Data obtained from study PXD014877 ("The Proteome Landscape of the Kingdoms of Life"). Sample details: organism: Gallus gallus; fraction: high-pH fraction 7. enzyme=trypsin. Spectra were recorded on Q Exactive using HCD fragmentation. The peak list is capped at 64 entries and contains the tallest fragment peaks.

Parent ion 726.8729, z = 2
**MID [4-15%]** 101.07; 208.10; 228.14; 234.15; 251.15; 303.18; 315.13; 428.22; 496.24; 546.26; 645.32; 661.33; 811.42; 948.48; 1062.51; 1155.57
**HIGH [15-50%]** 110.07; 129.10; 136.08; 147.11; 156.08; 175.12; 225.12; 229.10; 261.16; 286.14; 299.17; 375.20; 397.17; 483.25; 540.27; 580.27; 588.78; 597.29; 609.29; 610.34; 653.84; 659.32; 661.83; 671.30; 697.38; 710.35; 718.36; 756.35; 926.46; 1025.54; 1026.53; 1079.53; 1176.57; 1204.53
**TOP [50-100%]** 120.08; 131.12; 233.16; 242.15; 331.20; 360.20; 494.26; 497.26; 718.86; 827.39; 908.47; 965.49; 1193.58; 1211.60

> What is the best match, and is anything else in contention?
LQGEVVAFDYPSK, probability 0.99

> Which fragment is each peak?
{"101.07": "immonium Q", "120.08": "immonium F", "129.10": "y1-H2O", "136.08": "immonium Y", "147.11": "y1", "225.12": "b2-NH3", "234.15": "y2", "242.15": "b2", "286.14": "internal GEV", "299.17": "b3", "315.13": "internal QGE", "331.20": "y3", "428.22": "b4", "494.26": "y4", "597.29": "y11-H2O²⁺", "609.29": "y5", "661.33": "y12-H2O²⁺", "661.83": "y12-H2O²⁺ 13C", "718.36": "precursor-NH3²⁺", "718.86": "precursor-NH3²⁺ 13C", "756.35": "y6", "827.39": "y7", "926.46": "y8", "1025.54": "y9", "1193.58": "y11-H2O", "1211.60": "y11"}

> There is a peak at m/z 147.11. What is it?
The m/z 147.11 peak is y1, meaning the last residue (K), charge 1+.

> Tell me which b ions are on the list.
b2, b3 and b4.

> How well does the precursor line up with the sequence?
Calculated m/z 726.8721 implies an error of +1.1 ppm.

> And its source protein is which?
Protein LSM12 homolog A (lsm12a, Q6PBA2, Danio rerio), residues 26 to 38 (shared; other genes: 2).